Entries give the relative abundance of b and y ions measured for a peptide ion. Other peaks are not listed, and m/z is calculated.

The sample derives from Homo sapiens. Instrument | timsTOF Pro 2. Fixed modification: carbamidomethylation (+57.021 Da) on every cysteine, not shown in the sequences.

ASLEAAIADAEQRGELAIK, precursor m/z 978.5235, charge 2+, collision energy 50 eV
260.1969 ... 26% = y2
331.2340 ... 21% = y3
401.2031 ... 16% = b4
444.3181 ... 19% = y4
472.2402 ... 44% = b5
543.2773 ... 100% = b6
573.3607 ... 24% = y5
630.3821 ... 19% = y6
656.3614 ... 59% = b7
727.3985 ... 46% = b8
786.4832 ... 11% = y7
842.4254 ... 56% = b9
913.4625 ... 15% = b10
914.5418 ... 15% = y8
1042.5051 ... 14% = b11
1043.5844 ... 12% = y9
1114.6215 ... 52% = y10
1170.5637 ... 16% = b12
1229.6484 ... 13% = y11
1300.6855 ... 64% = y12
1326.6648 ... 21% = b13
1383.6863 ... 3% = b14
1413.7697 ... 14% = y13
1484.8068 ... 8% = y14
1512.7289 ... 7% = b15
1555.8439 ... 15% = y15
1625.8130 ... 24% = b16
1696.8501 ... 28% = b17

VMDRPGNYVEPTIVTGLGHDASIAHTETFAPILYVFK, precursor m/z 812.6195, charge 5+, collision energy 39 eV
294.1812 ... 61% = y2
393.2496 ... 20% = y3
440.2706 ... 27% = y7 2+
467.2160 ... 37% = b8 2+
502.2442 ... 28% = b4
516.7502 ... 60% = b9 2+
549.3233 ... 3% = y9 2+
581.2715 ... 38% = b10 2+
656.3185 ... 26% = b6
664.3685 ... 34% = y11 2+
669.3970 ... 16% = y5
770.3614 ... 31% = b7
783.4218 ... 25% = y13 2+
879.5339 ... 12% = y7
933.4247 ... 100% = b8
950.5710 ... 28% = y8
954.5169 ... 23% = y17 2+
1012.0304 ... 17% = y18 2+
1032.4932 ... 24% = b9
1109.0706 ... 32% = y20 2+
1161.5358 ... 35% = b10
1194.1233 ... 35% = y22 2+
1198.6870 ... 20% = y10
1244.6472 ... 7% = y23 2+
1247.6234 ... 39% = b24 2+
1294.1814 ... 28% = y24 2+
1366.6766 ... 3% = b26 2+
1401.2473 ... 19% = y26 2+
1428.7773 ... 8% = y12
1472.7202 ... 22% = b13

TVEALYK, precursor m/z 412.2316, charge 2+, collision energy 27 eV
310.1761 ... 20% = y2
401.2031 ... 15% = b4
423.2602 ... 34% = y3
494.2973 ... 17% = y4
623.3399 ... 100% = y5
677.3505 ... 13% = b6
722.4083 ... 29% = y6

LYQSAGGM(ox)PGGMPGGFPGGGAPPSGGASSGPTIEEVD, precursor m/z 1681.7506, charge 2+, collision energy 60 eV
802.3829 ... 30% = y7
824.3607 ... 100% = b8
859.4044 ... 41% = y8
921.4135 ... 53% = b9
946.4364 ... 68% = y9
1166.4969 ... 88% = b12
1218.5485 ... 32% = y13
1524.6610 ... 34% = b16

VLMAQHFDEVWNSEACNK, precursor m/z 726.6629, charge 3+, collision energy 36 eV
213.1598 ... 22% = b2
261.1557 ... 17% = y2
411.6742 ... 73% = y7 2+
421.1864 ... 33% = y3
471.7287 ... 3% = b8 2+
492.2235 ... 19% = y4
504.7138 ... 36% = y8 2+
536.2501 ... 40% = b9 2+
543.2960 ... 20% = b5
554.2480 ... 33% = y9 2+
585.7842 ... 16% = b10 2+
621.2661 ... 48% = y5
678.8239 ... 38% = b11 2+
680.3549 ... 57% = b6
708.2981 ... 74% = y6
735.8453 ... 38% = b12 2+
779.3614 ... 30% = b13 2+
818.3464 ... 30% = y13 2+
822.3411 ... 100% = y7
827.4233 ... 15% = b7
917.8943 ... 24% = y15 2+
942.4502 ... 18% = b8
959.4166 ... 32% = b16 2+
983.4146 ... 87% = y16 2+
1008.4203 ... 39% = y8
1039.9565 ... 24% = y17 2+
1071.4928 ... 42% = b9
1107.4888 ... 19% = y9
1170.5612 ... 45% = b10
1236.5314 ... 18% = y10

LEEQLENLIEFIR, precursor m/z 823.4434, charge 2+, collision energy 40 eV
243.1339 ... 25% = b2
288.2030 ... 36% = y2
372.1765 ... 46% = b3
435.2714 ... 79% = y3
500.2351 ... 79% = b4
564.3140 ... 82% = y4
613.3192 ... 76% = b5
677.3981 ... 65% = y5
742.3618 ... 27% = b6
790.4822 ... 30% = y6
856.4047 ... 42% = b7
904.5251 ... 75% = y7
969.4888 ... 71% = b8
1033.5676 ... 100% = y8
1082.5729 ... 26% = b9
1146.6517 ... 37% = y9
1211.6154 ... 25% = b10
1274.7103 ... 19% = y10
1403.7529 ... 22% = y11
1471.7679 ... 4% = b12

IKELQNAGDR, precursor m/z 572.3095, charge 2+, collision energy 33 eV
418.2045 ... 100% = y4
532.2474 ... 60% = y5
660.3060 ... 66% = y6
773.3900 ... 68% = y7
902.4326 ... 57% = y8

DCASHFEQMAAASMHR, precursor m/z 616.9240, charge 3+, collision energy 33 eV
301.1474 ... 76% = y5 2+
312.1779 ... 36% = y2
372.1845 ... 46% = y7 2+
443.2184 ... 42% = y3
488.1849 ... 57% = b8 2+
530.2504 ... 57% = y4
553.7051 ... 50% = b9 2+
571.1929 ... 72% = b5
601.2875 ... 100% = y5
672.3246 ... 74% = y6
708.3190 ... 61% = y12 2+
718.2614 ... 30% = b6
743.3617 ... 86% = y7
787.3536 ... 40% = y14 2+
847.3040 ... 35% = b7
874.4022 ... 42% = y8
975.3625 ... 40% = b8
1002.4608 ... 29% = y9
1106.4030 ... 22% = b9
1177.4401 ... 10% = b10
1278.5718 ... 32% = y11
1406.5464 ... 24% = b13

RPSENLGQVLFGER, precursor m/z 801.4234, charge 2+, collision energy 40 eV
361.1830 ... 88% = y3
720.4039 ... 77% = y6
882.4428 ... 66% = b8
1094.5953 ... 100% = b10
1348.6855 ... 40% = y12

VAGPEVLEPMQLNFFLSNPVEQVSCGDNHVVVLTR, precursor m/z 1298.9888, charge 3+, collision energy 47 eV
454.2296 ... 53% = b5
553.2980 ... 81% = b6
666.3821 ... 77% = b7
795.4247 ... 90% = b8
906.4571 ... 25% = y16 2+
937.5578 ... 28% = y8
954.9835 ... 58% = y17 2+
1012.0049 ... 100% = y18 2+
1109.6062 ... 40% = y10
1264.6606 ... 88% = b12
1356.6688 ... 37% = y12
1436.7241 ... 75% = y25 2+
1550.7708 ... 50% = y27 2+

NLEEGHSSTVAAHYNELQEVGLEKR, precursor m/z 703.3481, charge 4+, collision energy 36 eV
432.2565 ... 100% = y3
545.3406 ... 83% = y4
602.3621 ... 46% = y5
701.4304 ... 63% = y6
830.4730 ... 62% = y7
870.3846 ... 74% = b16 2+
926.9266 ... 83% = b17 2+
990.9559 ... 96% = b18 2+
1022.5266 ... 53% = y18 2+
1066.0426 ... 87% = y19 2+